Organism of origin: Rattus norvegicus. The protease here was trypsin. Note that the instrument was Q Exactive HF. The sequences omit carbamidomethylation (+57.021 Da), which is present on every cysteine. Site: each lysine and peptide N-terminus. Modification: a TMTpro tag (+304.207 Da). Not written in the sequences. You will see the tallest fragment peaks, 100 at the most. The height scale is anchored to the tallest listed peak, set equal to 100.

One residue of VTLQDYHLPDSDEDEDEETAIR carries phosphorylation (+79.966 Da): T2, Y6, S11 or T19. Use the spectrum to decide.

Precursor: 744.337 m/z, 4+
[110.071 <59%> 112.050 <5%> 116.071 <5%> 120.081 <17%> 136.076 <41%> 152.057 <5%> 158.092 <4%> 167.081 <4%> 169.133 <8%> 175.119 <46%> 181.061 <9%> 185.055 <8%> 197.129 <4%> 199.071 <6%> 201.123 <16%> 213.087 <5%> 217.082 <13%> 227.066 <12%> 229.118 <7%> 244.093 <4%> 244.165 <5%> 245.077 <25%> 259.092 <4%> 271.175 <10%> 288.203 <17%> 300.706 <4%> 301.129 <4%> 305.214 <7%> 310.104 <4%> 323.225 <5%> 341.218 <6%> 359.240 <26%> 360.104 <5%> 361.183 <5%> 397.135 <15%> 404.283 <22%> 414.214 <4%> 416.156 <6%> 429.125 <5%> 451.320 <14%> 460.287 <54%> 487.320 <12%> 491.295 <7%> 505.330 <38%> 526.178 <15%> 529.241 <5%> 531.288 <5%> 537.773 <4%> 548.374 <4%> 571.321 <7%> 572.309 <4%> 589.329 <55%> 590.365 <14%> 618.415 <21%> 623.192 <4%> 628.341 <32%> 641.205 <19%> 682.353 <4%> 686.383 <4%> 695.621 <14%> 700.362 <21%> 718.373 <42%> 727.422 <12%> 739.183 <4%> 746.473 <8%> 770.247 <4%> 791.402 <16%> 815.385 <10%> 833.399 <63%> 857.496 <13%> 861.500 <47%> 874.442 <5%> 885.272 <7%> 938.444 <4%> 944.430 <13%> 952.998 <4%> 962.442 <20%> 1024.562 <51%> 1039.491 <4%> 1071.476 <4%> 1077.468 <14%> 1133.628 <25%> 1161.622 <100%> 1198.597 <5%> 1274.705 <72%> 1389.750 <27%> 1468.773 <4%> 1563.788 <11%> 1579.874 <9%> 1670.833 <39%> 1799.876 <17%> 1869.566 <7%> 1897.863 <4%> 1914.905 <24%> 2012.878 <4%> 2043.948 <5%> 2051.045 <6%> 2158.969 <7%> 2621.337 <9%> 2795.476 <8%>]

The modification sits at S11, so the peptide is VTLQDYHLPDS[Phospho]DEDEDEETAIR. Take b6 at 1024.562, b7 at 1161.622 and b8 at 1274.705: this evidence fits S11 and not Y6. Compatible with y4 at 460.287, y5 at 589.329 and y7 at 833.399: S11. Not compatible: T19. On the basis of b6 at 1024.562, b7 at 1161.622 and b8 at 1274.705, the site that fits is S11, not T2.

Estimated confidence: 0.99
Labelled peaks:
175.119: y1
288.203: y2
359.240: y3
460.287: y4
589.329: y5
718.373: y6
833.399: y7
962.442: y8
1077.468: y9
404.283: b1
505.330: b2
618.415: b3
746.473: b4
861.500: b5
1024.562: b6
1161.622: b7
1274.705: b8
686.383: b9²⁺
1897.863: b13
2012.878: b14
158.092: y1-NH3
271.175: y2-NH3
571.321: y5-H2O
572.309: y5-NH3
700.362: y6-H2O
815.385: y7-H2O
944.430: y8-H2O
487.320: b2-H2O
1468.773: b10-H2O
1670.833: b12-H3PO4
1799.876: b13-H3PO4
1914.905: b14-H3PO4
2043.948: b15-H3PO4
2158.969: b16-H3PO4
1133.628: a7
213.087: int(PD)
217.082: int(DE-CO)
227.066: int(DE-H2O)
244.093: int(QD)
245.077: int(DE)
259.092: int(EE)
301.129: int(YH)
360.104: int(DED)
414.214: int(YHL)
416.156: int(DYH)
529.241: int(DYHL)
739.183: int(PDS[Phospho]DED)
110.071: imm(H)
136.076: imm(Y)
305.214: cleaved tag